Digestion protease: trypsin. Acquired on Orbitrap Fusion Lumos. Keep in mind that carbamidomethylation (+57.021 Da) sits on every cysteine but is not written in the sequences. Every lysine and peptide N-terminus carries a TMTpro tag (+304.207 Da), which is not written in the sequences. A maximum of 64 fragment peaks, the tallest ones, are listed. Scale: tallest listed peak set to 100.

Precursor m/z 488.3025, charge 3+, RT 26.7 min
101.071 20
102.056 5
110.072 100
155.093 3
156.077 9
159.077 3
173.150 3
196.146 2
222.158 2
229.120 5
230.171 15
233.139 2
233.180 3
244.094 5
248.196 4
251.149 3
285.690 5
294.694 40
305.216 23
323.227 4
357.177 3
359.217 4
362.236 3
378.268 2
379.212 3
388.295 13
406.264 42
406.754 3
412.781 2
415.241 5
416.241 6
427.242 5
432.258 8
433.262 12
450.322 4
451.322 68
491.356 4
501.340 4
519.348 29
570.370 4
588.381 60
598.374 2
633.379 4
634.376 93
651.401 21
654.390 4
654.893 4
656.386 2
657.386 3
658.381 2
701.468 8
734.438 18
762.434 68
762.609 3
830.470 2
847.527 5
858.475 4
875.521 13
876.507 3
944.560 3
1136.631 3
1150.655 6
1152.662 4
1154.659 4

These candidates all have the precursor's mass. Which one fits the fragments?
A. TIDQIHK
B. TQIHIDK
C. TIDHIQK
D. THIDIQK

Best fit: A

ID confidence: almost certain, 99%
Peak identities: immonium Q (101.071) | immonium H (110.072) | int ID (229.120) | int DQ (244.094) | int IH (251.149) | y_2(2+) (294.694) | tag ion (305.216) | int IDQ (357.177) | a_1 (378.268) | int QIH (379.212) | b_1 (406.264) | y_4-17(2+) (406.754) | y_1 (451.322) | a_2 (491.356) | b_2-18 (501.340) | b_2 (519.348) | y_2-18 (570.370) | y_2 (588.381) | b_3 (634.376) | y_3 (701.468) | a_4 (734.438) | b_4 (762.434) | a_5 (847.527) | b_5 (875.521) | y_5 (944.560)